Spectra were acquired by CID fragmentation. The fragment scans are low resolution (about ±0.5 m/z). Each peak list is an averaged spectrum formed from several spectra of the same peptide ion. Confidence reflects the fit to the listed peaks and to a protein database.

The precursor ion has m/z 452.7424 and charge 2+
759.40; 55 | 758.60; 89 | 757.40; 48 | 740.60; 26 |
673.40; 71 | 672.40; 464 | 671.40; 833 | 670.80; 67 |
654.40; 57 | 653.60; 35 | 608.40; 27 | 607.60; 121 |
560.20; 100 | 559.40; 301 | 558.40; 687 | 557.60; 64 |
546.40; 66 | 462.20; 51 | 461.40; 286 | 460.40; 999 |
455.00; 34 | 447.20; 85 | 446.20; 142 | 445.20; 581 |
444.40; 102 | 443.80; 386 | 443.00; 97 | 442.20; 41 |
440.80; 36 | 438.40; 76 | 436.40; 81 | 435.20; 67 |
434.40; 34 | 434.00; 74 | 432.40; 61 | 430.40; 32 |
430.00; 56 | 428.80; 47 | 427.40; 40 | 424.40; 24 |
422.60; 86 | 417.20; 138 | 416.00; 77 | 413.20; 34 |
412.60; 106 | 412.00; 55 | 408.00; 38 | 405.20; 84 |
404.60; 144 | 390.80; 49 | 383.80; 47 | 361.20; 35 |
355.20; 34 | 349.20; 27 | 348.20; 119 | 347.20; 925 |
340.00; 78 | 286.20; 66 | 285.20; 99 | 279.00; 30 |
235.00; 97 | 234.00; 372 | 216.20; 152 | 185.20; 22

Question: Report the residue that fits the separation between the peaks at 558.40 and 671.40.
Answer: Observed difference: 113.00. Matching residue: leucine or isoleucine (L/I). Residue mass: 113.08.

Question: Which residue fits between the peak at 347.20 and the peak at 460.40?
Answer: The spacing of 113.20 matches leucine or isoleucine (L/I), whose residue mass is 113.08.

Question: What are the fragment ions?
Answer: 234.00 is y2 +SK, 347.20 is y3 +L, 460.40 is y4 +L, 607.60 is y5 +F, 445.20 is b4, 558.40 is b5 +L, 671.40 is b6 +L, 758.60 is b7 +S, 216.20 is y2-H2O, 654.40 is b6-NH3, 417.20 is a4, 443.80 is precursor-H2O++, 446.20 is b4 M+1, 461.40 is y4 M+1, 559.40 is b5 M+1, 608.40 is y5 M+1, 672.40 is b6 M+1, 759.40 is b7 M+1

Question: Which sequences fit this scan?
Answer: Q[Gln->pyro-Glu]DAFLLSK
Estimated probability: 0.99

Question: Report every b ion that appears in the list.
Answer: b4, b5, b6 and b7.